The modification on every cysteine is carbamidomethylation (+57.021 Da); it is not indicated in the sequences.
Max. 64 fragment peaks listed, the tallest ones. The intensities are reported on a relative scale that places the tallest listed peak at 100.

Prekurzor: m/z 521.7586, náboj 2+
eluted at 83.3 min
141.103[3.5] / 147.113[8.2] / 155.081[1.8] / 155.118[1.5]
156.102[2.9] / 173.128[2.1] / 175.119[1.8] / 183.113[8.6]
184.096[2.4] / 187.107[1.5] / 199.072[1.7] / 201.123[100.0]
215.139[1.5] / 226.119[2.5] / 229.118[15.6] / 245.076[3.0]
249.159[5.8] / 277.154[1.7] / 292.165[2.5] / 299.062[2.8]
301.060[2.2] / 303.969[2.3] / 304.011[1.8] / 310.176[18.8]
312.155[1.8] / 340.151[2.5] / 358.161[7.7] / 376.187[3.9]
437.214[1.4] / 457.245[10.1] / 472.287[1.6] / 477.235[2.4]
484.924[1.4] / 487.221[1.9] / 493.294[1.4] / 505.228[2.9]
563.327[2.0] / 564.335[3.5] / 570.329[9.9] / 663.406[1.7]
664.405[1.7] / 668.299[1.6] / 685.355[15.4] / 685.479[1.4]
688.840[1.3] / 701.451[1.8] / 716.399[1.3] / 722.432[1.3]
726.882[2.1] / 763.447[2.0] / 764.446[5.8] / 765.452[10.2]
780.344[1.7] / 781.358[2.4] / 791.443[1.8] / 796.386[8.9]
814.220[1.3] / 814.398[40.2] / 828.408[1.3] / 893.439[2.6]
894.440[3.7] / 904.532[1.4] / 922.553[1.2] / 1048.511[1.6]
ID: DLEDLFYK
Conf.: 0.99
Modified residues: none
Calculated mass: 1041.5019 Da
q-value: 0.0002
Precursor neutral mass: 1041.503 Da
Residues whose order the peaks leave open: D1-L2
Explained peaks:
mz,ion
147.113,y(1)
201.123,a(2)
229.118,b(2)
245.076,internal ED
277.154,y(4)-NH3^2+
292.165,y(2)-H2O
310.176,y(2)
340.151,b(3)-H2O
358.161,b(3)
376.187,internal DLF
457.245,y(3)
505.228,internal EDLF
570.329,y(4)
685.355,y(5)
796.386,y(6)-H2O
814.398,y(6)

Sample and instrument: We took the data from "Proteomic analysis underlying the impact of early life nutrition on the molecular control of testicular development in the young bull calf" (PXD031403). Taxonomy: Bos taurus. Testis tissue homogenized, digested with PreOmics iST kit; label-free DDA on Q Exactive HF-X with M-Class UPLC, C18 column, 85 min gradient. Conditions of this sample: material: testes parenchyma. The protease here was trypsin. Fragmentation was done with HCD.